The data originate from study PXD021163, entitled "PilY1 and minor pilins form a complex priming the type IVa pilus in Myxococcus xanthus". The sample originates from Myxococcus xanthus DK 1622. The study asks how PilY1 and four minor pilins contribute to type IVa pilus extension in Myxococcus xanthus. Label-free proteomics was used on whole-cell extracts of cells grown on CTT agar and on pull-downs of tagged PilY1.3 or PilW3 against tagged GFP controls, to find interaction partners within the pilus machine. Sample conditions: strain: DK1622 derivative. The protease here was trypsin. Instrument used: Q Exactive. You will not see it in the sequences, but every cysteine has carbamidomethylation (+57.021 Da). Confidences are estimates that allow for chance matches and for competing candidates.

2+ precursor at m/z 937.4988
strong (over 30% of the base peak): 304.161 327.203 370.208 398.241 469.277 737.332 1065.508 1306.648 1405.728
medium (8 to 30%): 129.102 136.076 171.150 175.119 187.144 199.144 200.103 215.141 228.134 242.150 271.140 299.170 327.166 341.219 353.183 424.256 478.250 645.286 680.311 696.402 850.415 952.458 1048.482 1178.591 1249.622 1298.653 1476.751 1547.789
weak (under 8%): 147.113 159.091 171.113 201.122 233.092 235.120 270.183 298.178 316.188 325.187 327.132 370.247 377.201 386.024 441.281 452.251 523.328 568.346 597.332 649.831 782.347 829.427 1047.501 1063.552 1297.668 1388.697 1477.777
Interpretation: VVQAAVGAIQSLGSDTTEK (confident)
Mods: none | Chemical formula: C79H136N22O30 | Precursor error: +2.0 ppm | Intensity explained: 75% | Protein match: PBS lyase HEAT-like repeat protein (MXAN_6961, Q1CWZ7) | Protein's organism: Myxococcus xanthus | Neutral mass: 1872.983 Da
Ion assignments:
mz,ion
129.102,y1-H2O
147.113,y1
171.113,AV internal
171.150,a2
199.144,b2
200.103,QA internal
201.122,SL internal
228.134,VQ internal
242.150,IQ internal
271.140,QAA internal
299.170,VQA internal
327.203,b3
341.219,VGAI internal
370.208,VQAA internal
370.247,a4
377.201,y3
398.241,b4
441.281,a5
452.251,b5-NH3
469.277,b5
478.250,y4
568.346,b6
680.311,y6
696.402,b8
737.332,y7
829.427,y17-H2O^2
850.415,y8
1047.501,y10-H2O
1048.482,y10-NH3
1065.508,y10
1178.591,y11
1249.622,y12
1306.648,y13
1388.697,y14-NH3
1405.728,y14
1476.751,y15
1547.789,y16